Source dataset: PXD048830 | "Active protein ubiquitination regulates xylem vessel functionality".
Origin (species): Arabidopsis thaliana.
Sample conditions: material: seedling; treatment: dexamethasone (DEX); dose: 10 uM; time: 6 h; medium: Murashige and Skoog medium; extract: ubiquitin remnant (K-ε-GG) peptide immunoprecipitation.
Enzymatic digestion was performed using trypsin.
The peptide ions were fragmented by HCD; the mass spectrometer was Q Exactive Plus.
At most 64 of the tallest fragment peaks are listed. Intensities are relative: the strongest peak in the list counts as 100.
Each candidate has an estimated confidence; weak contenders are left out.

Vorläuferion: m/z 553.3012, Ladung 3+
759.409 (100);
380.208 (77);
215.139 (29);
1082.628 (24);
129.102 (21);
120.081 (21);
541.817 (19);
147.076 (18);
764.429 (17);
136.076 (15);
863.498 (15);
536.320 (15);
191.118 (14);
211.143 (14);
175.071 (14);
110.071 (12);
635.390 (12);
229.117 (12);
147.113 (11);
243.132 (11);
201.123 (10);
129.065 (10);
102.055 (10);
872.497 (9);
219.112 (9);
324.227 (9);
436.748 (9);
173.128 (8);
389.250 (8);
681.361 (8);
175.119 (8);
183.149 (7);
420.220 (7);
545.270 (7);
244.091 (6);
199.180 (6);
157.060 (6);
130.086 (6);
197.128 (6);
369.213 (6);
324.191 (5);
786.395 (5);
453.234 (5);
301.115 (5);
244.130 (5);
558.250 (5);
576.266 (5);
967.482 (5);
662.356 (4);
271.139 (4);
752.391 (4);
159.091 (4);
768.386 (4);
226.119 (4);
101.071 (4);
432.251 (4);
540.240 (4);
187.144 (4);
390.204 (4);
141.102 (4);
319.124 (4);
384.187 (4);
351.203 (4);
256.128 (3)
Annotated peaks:
175.12 → y1
420.22 → y4
662.36 → y5
759.41 → y6
380.21 → y6(2+)
872.50 → y7
436.75 → y7(2+)
1082.63 → y9
541.82 → y9(2+)
175.07 → b2
319.12 → b4
576.27 → b7
786.40 → b9
157.06 → b2-18
244.09 → b3-18
301.12 → b4-18
558.25 → b7-18
768.39 → b9-18
147.08 → a2
183.15 → int(PL-28)
211.14 → int(PL)
226.12 → int(SGV-18)
244.13 → int(SGV)
256.13 → int(SAP)
324.23 → int(PLI)
369.21 → int(SAPL)
Likeliest peptide: SSSGVSAPLIPK[GG]SGTR [99%]
Modified residues: a diglycine remnant of ubiquitin on K12; Elemental formula: C69H120N22O25; Theoretical neutral mass: 1656.8795 Da; Precursor mass error: +1.4 ppm; Backbone bonds with an ion: 8 of 15; From protein: Copper transporter 5 (COPT5, Q93VM8); Organism: Arabidopsis thaliana; Measured neutral mass: 1656.882 Da